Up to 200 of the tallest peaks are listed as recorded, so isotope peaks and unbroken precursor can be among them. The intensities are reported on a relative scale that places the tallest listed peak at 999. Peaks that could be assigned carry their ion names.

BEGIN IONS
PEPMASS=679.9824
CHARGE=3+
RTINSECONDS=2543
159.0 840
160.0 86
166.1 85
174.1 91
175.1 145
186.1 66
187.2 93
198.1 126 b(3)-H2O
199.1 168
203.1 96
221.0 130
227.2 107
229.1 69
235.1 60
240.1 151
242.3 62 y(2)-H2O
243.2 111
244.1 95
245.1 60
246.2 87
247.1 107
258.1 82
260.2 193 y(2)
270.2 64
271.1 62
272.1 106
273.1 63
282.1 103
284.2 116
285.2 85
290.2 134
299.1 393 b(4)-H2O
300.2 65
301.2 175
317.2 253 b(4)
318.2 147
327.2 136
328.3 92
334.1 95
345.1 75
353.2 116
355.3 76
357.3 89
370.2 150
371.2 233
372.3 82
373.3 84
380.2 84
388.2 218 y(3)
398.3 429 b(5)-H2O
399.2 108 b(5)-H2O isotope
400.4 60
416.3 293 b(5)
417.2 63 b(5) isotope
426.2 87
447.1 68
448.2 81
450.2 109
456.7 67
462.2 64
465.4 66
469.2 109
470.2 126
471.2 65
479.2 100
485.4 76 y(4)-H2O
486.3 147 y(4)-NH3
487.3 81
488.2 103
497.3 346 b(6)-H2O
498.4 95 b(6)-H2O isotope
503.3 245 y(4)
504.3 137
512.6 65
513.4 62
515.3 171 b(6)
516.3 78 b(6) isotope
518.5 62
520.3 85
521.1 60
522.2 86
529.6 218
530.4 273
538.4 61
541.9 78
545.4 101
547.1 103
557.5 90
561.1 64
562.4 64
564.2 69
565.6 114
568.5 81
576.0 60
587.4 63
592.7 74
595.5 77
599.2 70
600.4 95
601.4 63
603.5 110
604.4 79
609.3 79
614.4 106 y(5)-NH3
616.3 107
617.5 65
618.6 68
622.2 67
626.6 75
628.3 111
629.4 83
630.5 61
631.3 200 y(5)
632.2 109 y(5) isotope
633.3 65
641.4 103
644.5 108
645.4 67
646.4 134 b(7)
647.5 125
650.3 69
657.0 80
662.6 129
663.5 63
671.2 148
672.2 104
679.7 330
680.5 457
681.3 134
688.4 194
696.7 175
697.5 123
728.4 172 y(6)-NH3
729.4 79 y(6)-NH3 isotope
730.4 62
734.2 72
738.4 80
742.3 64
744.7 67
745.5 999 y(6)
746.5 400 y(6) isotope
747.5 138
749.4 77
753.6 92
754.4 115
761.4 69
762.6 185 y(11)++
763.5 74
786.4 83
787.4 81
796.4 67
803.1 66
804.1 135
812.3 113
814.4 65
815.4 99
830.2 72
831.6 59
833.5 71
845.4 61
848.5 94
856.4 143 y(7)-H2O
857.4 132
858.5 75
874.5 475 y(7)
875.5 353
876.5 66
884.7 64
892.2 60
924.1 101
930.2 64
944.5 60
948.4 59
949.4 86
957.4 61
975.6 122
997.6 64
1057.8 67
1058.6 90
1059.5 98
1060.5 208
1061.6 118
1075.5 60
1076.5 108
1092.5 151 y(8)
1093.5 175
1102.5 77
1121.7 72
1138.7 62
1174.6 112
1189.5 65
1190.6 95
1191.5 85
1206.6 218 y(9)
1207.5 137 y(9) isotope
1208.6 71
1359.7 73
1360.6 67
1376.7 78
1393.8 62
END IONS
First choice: ASGTVVMWNW[Dioxidation]ENQDQLK
ID confidence: 65%
Other possibilities: ASGTVVMW[Dioxidation]NWENQDQLK [20%]
Organism: Ruminiclostridium cellulolyticum

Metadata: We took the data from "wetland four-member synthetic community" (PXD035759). Sample conditions: organism: Ruminiclostridium cellulolyticum + Desulfovibrio vulgaris + Methanospirillum hungatei + Methanosaeta concilii; strain: H10 + Hildenborough + JF-1 + GP6; material: cells (quad-culture cell pellet); medium: modified VM medium with 10 g/L cellulose. The protease used was trypsin. Fragment spectra were generated by HCD and measured on LTQ Orbitrap Elite. Fragment m/z values are accurate only to about 0.5.